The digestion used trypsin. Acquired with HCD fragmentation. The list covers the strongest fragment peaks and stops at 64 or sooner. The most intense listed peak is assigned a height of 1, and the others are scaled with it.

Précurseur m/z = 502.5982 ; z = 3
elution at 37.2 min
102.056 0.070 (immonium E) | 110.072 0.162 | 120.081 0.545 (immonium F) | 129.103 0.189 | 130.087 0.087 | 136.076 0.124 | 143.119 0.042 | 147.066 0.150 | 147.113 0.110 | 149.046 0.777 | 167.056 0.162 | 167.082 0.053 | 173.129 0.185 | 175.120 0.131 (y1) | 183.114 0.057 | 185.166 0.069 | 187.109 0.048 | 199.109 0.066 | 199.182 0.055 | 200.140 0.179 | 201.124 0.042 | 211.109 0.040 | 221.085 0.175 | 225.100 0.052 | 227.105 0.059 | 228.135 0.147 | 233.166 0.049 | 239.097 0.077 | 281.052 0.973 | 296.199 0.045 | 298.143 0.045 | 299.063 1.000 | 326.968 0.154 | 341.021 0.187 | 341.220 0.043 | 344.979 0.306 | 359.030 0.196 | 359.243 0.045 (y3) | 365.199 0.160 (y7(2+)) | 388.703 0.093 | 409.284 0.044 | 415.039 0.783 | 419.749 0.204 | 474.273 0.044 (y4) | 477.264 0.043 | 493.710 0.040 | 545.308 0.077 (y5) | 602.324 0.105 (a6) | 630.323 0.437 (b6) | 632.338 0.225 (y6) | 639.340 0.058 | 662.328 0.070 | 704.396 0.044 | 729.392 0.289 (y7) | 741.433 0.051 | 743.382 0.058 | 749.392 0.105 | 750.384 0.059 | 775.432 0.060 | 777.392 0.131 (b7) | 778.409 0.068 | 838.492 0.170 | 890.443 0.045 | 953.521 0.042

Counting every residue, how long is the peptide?
The peptide is 14 residues long.

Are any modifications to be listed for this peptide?
Nope.

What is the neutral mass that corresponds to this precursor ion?
The value is 1504.773 Da, the product of (m/z − 1.00728) and 3.

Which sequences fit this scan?
RSSIGEFPSADALR 99%

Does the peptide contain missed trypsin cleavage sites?
Yes: after R1 (1 in all).

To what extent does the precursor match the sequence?
The calculated m/z equals 502.5951; accordingly, the error equals +6.2 ppm.

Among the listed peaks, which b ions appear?
b6 and b7.